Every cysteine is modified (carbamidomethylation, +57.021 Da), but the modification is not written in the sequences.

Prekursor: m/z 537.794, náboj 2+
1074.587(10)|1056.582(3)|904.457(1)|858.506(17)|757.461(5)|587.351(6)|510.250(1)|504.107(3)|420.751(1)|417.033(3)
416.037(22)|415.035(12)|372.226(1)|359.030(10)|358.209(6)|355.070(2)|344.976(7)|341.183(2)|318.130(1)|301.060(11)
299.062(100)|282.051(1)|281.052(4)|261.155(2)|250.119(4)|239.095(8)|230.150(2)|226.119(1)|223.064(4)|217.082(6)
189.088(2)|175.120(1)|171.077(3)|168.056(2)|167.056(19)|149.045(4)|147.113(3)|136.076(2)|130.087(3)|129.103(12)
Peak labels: 129.10 (y1-H2O); 130.09 (y1-NH3); 147.11 (y1); 189.09 (a2); 217.08 (b2); 261.16 (y2); 318.13 (b3); 341.18 (y3-NH3); 358.21 (y3); 420.75 (y8-H2O^2); 587.35 (y5); 757.46 (y7); 858.51 (y8); 1074.59 (precursor)
First choice: TDTGLTKPNK, confident, 99%
Molecular formula: C45H79N13O17
Theoretical neutral mass: 1073.5717 Da
Protein: Spermidine synthase (PF3D7_1129000, Q8II73)
Residues: 277-286
Protein's organism: Plasmodium falciparum
Precursor neutral mass: 1073.573 Da
Residues the ladder does not order: T1-D2, G4-L5, T6-K7

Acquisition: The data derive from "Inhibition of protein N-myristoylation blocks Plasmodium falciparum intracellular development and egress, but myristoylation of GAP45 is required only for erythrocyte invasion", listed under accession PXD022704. Organism of origin: Plasmodium falciparum 3D7. Conditions of this sample: strain: 3D7; material: schizont-stage parasites (saponin-lysed infected erythrocytes); treatment: vehicle (DMSO); time: 11 hours labelling, 34 to 45 hours post-invasion; medium: RPMI 1640 with Albumax II; extract: YnMyr-labelled proteins, neutravidin enriched. Digestion protease: trypsin. Spectra were acquired on Q Exactive.